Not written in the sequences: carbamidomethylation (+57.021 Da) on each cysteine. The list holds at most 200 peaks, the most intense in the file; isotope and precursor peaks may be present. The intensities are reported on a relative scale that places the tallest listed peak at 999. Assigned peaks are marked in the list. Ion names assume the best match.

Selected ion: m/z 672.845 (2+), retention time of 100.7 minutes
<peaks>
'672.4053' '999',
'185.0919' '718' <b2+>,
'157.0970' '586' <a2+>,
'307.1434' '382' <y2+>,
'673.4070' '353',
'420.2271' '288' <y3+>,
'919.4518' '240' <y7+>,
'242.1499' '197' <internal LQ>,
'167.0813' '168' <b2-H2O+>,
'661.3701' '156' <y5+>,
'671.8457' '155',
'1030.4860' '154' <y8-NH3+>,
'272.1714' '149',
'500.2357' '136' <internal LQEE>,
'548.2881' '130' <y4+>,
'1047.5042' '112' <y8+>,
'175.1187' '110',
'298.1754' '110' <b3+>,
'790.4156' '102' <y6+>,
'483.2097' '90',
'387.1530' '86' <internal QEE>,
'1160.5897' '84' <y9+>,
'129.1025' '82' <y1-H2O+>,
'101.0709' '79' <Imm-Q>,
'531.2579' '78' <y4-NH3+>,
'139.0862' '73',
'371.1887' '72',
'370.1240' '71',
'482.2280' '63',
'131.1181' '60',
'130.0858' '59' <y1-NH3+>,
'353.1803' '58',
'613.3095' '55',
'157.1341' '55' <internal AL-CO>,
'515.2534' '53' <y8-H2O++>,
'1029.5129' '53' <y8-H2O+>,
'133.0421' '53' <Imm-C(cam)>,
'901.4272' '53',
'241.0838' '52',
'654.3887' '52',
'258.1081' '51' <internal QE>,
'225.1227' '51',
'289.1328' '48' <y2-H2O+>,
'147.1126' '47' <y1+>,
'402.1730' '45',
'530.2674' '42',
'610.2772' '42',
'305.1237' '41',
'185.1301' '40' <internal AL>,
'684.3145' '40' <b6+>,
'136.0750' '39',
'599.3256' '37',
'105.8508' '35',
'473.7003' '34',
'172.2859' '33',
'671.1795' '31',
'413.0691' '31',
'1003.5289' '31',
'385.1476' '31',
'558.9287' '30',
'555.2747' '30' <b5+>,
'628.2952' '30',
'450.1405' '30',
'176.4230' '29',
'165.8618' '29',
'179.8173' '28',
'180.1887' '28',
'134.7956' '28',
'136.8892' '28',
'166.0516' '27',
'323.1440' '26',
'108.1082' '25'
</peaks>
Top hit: [+42.0106]-AALQEELQLCK
Confidence: 99%
PTMs: acetylation on the N-terminus | Formula: C57H97N15O20S | Calculated monoisotopic mass: 1343.6755 Da | Intensity explained: 57% | Bonds covered: 9 of 10 | Protein: Fatty acid synthase (FASN, P49327) | Location: 1132-1142 | Neutral mass: 1343.675 Da

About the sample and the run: The sample material stems from Homo sapiens. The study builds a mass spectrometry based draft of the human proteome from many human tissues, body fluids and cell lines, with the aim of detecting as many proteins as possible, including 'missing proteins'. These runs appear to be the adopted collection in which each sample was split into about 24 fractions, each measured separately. The digest was prepared with trypsin. Fragmentation = HCD.